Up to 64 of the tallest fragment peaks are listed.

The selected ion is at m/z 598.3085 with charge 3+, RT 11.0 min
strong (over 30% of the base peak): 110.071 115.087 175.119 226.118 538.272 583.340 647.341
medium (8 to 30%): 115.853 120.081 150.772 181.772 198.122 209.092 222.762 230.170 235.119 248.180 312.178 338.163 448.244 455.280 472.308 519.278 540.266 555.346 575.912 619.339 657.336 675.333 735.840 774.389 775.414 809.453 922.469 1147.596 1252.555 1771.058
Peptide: [TMT6plex]-M[Oxidation]AAQPQFVHPEHR (99%)
Calculated monoisotopic mass: 1791.9042 Da
Precursor error: -0.3 ppm
Explained intensity: 72%
Organism: Homo sapiens
Cleavage: one end was not made by the enzyme
Peak identities:
imm H	110.071
imm F	120.081
y1	175.119
internal QP-CO	198.122
internal QP	226.118
intact tag	230.170
internal HP	235.119
y2	312.178
y5 2+	338.163
b2	448.244
b3-CH4SO	455.280
b3	519.278
y4	538.272
b4-CH4SO	583.340
a4	619.339
b4	647.341
y5	675.333
y6	774.389

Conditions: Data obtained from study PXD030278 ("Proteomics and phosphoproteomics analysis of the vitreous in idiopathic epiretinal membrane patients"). Species: Homo sapiens. Experimental condition: material: vitreous humor. Proteolysis: trypsin. The spectra come from Orbitrap Exploris 480, and fragmentation was by HCD.